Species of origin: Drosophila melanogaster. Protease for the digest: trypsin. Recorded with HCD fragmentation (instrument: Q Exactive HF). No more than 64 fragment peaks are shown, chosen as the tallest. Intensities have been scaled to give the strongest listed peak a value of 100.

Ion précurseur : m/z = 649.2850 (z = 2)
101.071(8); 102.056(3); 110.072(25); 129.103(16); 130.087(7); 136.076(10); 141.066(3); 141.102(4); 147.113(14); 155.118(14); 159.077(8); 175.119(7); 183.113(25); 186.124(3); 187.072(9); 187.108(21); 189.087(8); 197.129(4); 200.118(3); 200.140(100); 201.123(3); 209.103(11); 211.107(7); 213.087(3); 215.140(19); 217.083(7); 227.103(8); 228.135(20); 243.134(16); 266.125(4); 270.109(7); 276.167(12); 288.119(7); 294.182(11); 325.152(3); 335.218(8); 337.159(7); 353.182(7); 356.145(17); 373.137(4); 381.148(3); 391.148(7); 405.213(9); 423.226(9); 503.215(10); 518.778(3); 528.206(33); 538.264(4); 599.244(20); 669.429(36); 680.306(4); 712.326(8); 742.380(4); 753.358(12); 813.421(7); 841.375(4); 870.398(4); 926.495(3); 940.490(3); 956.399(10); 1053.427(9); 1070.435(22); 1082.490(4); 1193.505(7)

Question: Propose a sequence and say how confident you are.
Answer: NLNDEIAHQDE
Estimated probability: 0.99
Other possibilities: none close

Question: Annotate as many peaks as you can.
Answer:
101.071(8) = Imm-Q; 102.056(3) = Imm-E; 110.072(25) = Imm-H; 129.103(16) = none; 130.087(7) = none; 136.076(10) = none; 141.066(3) = none; 141.102(4) = none; 147.113(14) = none; 155.118(14) = none; 159.077(8) = none; 175.119(7) = none; 183.113(25) = none; 186.124(3) = none; 187.072(9) = none; 187.108(21) = none; 189.087(8) = none; 197.129(4) = none; 200.118(3) = none; 200.140(100) = a(2); 201.123(3) = none; 209.103(11) = none; 211.107(7) = b(2)-NH3; 213.087(3) = none; 215.140(19) = none; 217.083(7) = none; 227.103(8) = none; 228.135(20) = b(2); 243.134(16) = none; 266.125(4) = none; 270.109(7) = none; 276.167(12) = none; 288.119(7) = none; 294.182(11) = none; 325.152(3) = b(3)-NH3; 335.218(8) = none; 337.159(7) = none; 353.182(7) = none; 356.145(17) = none; 373.137(4) = y(3)-H2O; 381.148(3) = none; 391.148(7) = y(3); 405.213(9) = none; 423.226(9) = none; 503.215(10) = none; 518.778(3) = none; 528.206(33) = y(4); 538.264(4) = none; 599.244(20) = y(5); 669.429(36) = none; 680.306(4) = none; 712.326(8) = y(6); 742.380(4) = none; 753.358(12) = none; 813.421(7) = none; 841.375(4) = y(7); 870.398(4) = none; 926.495(3) = none; 940.490(3) = none; 956.399(10) = y(8); 1053.427(9) = none; 1070.435(22) = y(9); 1082.490(4) = none; 1193.505(7) = none

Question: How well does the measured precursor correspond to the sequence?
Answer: Calculated m/z 649.2864 implies an error of -2.1 ppm.